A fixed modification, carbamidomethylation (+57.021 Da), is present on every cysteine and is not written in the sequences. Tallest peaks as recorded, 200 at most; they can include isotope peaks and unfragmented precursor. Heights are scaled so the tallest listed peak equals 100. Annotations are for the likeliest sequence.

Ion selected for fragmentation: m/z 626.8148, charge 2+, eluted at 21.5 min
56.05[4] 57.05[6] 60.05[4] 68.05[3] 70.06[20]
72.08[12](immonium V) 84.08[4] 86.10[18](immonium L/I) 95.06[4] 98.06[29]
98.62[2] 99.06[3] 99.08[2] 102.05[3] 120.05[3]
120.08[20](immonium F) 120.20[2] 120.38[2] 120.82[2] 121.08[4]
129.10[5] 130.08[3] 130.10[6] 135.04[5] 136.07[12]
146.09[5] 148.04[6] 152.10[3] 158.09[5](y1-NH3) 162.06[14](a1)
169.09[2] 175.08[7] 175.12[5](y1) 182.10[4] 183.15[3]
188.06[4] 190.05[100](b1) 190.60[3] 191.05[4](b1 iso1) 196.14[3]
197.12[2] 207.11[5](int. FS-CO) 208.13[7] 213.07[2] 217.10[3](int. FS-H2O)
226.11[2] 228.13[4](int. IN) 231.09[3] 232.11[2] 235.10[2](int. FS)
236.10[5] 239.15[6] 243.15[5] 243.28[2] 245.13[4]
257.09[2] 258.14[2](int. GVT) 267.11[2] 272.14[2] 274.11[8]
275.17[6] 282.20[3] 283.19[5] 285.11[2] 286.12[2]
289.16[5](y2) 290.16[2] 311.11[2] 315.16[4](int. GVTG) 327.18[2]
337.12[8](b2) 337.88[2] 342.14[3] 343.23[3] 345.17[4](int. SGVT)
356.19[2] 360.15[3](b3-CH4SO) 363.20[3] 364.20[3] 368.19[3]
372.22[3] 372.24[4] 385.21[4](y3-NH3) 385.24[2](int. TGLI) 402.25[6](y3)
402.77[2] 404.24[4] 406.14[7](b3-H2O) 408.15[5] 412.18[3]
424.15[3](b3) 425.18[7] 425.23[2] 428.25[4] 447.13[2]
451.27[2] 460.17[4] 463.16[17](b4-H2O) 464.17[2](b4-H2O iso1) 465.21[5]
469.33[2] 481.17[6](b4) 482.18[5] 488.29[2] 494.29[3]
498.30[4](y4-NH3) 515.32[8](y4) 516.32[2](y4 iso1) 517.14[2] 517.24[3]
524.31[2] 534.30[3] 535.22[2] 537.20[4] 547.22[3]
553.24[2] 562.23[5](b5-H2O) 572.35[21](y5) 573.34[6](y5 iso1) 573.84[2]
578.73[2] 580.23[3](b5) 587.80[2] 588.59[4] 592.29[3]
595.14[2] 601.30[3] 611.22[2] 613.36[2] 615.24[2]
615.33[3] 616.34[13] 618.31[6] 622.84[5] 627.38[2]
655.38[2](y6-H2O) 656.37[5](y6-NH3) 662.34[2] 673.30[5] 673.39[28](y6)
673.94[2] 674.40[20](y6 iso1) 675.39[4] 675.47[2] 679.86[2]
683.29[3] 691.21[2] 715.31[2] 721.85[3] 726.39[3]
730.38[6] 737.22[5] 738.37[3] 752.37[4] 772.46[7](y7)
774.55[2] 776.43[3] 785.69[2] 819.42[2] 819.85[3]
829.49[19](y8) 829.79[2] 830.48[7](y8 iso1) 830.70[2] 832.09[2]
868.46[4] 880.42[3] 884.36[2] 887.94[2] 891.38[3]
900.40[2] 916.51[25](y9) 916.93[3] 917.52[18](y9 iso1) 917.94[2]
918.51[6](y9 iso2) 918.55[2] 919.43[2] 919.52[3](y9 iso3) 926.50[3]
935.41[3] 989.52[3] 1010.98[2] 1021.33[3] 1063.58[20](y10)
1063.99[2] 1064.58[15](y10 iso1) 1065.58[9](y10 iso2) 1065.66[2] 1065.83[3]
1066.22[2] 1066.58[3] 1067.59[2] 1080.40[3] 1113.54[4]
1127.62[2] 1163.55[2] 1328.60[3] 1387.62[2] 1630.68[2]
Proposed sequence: (ac)-M(ox)FSGVTGLINR
Est. probability: 0.99
Other candidates: none found
Modified residues: acetylation on the N-terminus and oxidation on M1 | Chemical formula: C54H89N15O17S | Theoretical neutral mass: 1251.6282 Da | Explained intensity: 48% | Bonds covered: 10 of 10 | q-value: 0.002

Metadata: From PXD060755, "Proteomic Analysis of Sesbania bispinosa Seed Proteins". Conditions of this sample: organism: Sesbania bispinosa; material: seed; extract: Tris-HCl buffer extract, ammonium sulfate precipitated, SDS-PAGE in-gel tryptic digest. Proteolytic enzyme: trypsin. Data acquired on 6540 Q-TOF LC/MS.